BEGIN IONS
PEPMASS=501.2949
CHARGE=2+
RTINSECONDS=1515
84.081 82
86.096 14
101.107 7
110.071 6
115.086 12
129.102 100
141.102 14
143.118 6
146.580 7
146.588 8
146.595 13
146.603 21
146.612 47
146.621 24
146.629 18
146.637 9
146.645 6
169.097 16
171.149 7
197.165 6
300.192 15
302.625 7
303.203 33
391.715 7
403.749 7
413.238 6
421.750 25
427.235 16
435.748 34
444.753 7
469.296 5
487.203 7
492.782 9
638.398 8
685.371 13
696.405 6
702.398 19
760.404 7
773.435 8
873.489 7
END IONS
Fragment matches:
| m/z | ion |
|---|---|
| 300.192 | y3 +PAL |
| 760.404 | y7 |
| 873.489 | y8 +I |
| 702.398 | b6 |
| 435.748 | b8²⁺ +PA |
| 696.405 | y7-CH4SO |
| 638.398 | b6-CH4SO |
| 685.371 | b6-NH3 |
| 391.715 | b7-NH3²⁺ |
| 427.235 | b8-NH3²⁺ |
| 101.107 | a1 |
| 469.296 | p-CH4SO²⁺ |
| 492.782 | p-NH3²⁺ |
| 84.081 | immonium K-NH3 |
| 86.096 | immonium L/I |
Candidate: KIM(+15.99)KANPAL
Estimated confidence: almost certain
Modifications: oxidation on M3; Calculated mass: 1000.5739 Da; Mass error: +1.3 ppm; Bond coverage: 4 of 8; From protein: Pre-mRNA-processing-splicing factor 8 (PRPF8, Q6P2Q9); Organism: Homo sapiens

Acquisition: This sample is of Homo sapiens origin. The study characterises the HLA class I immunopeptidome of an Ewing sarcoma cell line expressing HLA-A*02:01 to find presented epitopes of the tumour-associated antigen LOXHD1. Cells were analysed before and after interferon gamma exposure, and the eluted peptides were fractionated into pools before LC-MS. Conditions of this sample: run type: fraction series; strain: SK-N-MC expressing HLA-A*02:01; material: cells; health: Ewing sarcoma; treatment: interferon gamma; dose: 100 IU/mL; time: 24 h; extract: HLA class I peptides (bb7.2 immunoprecipitation); fraction: 4. Digestion protocol: none (no protease). The fragmentation method was HCD, and the measurements were made on Orbitrap Fusion.